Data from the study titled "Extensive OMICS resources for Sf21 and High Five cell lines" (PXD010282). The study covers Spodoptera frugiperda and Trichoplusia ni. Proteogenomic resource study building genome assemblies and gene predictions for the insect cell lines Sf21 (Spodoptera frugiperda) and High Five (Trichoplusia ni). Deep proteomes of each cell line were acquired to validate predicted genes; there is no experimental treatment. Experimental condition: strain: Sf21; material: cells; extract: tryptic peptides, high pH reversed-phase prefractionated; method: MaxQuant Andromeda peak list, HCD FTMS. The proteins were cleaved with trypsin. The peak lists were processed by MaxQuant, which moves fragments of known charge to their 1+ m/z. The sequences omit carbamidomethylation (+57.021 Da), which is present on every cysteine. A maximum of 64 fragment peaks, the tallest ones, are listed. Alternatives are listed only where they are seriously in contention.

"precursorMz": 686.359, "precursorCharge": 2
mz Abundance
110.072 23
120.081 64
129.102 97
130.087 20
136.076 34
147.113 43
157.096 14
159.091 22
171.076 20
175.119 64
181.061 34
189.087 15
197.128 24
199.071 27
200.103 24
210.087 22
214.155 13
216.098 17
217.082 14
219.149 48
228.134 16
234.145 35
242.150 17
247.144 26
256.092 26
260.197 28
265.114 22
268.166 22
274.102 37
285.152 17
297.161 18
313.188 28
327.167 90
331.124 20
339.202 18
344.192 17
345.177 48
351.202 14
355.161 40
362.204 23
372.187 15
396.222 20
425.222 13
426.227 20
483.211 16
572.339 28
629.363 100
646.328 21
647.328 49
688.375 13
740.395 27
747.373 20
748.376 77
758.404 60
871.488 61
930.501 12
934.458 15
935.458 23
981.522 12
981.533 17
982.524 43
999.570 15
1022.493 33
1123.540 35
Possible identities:
1. ESGVQLEGPLQSK | 99%
Modifications: none; Matched intensity: 44%; Bond coverage: 9 of 12; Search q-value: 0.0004; Precursor neutral mass: 1370.703 Da
Annotation: y_6 (629.363); y_1-H2O (129.102); y_8 (871.488); y_7 (758.404); y_3-NH3 (345.177); y_1 (147.113); y_9-NH3 (982.524); b_4-H2O (355.161); b_3 (274.102); y_2 (234.145); y_5 (572.339); b_2-H2O (199.071); y_7-H2O (740.395); b_3-H2O (256.092); y_3 (362.204); internal GPL (268.166); y_1-NH3 (130.087); internal GPLQ (396.222); internal PLQ (339.202); y_3-H2O (344.192); y_9-H2O (981.533); a_2 (189.087); internal SGVQ (372.187); b_2 (217.082)